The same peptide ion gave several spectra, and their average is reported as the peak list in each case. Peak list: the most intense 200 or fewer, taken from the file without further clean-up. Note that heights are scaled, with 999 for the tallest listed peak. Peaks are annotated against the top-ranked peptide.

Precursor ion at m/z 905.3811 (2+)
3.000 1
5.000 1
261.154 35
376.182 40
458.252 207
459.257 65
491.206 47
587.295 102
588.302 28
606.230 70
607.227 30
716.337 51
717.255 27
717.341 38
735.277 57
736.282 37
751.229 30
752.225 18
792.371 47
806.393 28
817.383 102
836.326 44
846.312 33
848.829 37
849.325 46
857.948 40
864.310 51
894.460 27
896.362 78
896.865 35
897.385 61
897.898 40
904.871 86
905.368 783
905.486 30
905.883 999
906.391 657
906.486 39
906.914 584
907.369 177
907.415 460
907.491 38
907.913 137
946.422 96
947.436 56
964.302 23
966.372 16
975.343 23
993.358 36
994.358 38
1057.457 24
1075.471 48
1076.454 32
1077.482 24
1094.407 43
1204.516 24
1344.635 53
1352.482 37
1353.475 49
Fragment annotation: 458.252 y4+, 587.295 y5+, 716.337 y6+, 817.383 y7+, 946.422 y8+, 1075.471 y9+, 1204.516 y10+, 848.829 y14++, 261.154 b2+, 376.182 b3+, 491.206 b4+, 606.230 b5+, 735.277 b6+, 864.310 b7+, 993.358 b8+, 1094.407 b9+, 1352.482 b11+, 1057.457 y9-H2O+, 717.255 b6-H2O+, 846.312 b7-H2O+, 975.343 b8-H2O+, 836.326 a7+, 896.362 parent-H2O++, 905.368 parent++, 459.257 y4+ isotope, 588.302 y5+ isotope, 607.227 b5+ isotope, 717.341 y6+ isotope, 736.282 b6+ isotope, 849.325 y14++ isotope, 896.865 parent-H2O++ isotope, 905.883 parent++ isotope, 906.391 parent++ 2nd isotope, 947.436 y8+ isotope, 994.358 b8+ isotope, 1353.475 b11+ isotope
Peptide: LFDDDEEETEEPDVK
Est. probability: 0.99
PTMs: none | Calculated monoisotopic mass: 1808.7476 Da | Stretches of unproven order: P12-K15

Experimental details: Organism(s): Zea mays. Ions fragmented via CID.